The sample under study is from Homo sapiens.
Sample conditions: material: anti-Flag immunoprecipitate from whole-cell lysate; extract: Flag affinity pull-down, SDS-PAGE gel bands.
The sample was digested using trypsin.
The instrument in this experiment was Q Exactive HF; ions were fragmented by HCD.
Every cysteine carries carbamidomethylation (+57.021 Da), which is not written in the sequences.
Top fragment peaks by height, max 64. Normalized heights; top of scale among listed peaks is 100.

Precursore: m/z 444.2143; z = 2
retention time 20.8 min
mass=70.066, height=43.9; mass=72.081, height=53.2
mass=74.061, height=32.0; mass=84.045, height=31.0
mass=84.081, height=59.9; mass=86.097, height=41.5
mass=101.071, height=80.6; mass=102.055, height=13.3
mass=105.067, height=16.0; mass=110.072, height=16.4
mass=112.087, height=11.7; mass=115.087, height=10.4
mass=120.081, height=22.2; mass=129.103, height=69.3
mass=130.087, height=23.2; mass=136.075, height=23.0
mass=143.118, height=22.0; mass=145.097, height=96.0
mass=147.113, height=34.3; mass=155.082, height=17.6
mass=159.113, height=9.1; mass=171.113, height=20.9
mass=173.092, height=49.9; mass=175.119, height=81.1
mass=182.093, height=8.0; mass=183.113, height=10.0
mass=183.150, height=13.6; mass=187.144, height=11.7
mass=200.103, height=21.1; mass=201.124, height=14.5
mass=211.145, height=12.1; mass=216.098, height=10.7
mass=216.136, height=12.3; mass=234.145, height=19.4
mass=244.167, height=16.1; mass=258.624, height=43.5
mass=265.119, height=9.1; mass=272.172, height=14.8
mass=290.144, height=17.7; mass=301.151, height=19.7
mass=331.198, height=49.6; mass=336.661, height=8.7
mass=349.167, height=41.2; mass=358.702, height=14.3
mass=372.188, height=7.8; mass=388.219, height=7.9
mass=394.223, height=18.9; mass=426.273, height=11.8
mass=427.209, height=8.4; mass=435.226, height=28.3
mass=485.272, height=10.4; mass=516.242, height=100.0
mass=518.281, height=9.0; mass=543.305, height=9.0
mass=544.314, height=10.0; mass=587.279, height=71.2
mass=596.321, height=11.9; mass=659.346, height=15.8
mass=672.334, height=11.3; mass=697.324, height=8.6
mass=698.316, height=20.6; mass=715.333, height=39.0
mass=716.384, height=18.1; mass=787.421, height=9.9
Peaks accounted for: y1 +R at 175.119; y2 +D at 290.144; y4 +PE at 516.242; y4^2 at 258.624; y5 +A at 587.279; y6 +Q at 715.333; b2 +TA at 173.092; b3 +Q at 301.151; b4 +A at 372.188; y6-H2O at 697.324; y6-NH3 at 698.316; y6-H2O^2 at 349.167; b2-H2O at 155.082; a1 at 74.061; a2 at 145.097; int(AQ) at 200.103; immonium P at 70.066; immonium E-H2O at 84.045; immonium Q at 101.071; immonium E at 102.055; immonium R-NH3 at 112.087
Putative peptide: TAQAPEDR (0.99)
Theoretical neutral mass: 886.4145 Da; Mass error: -0.5 ppm; Explained intensity: 51%; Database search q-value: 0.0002; Species: Homo sapiens; Measured neutral mass: 886.414 Da; Residues whose order the peaks leave open: T1-A2, P5-E6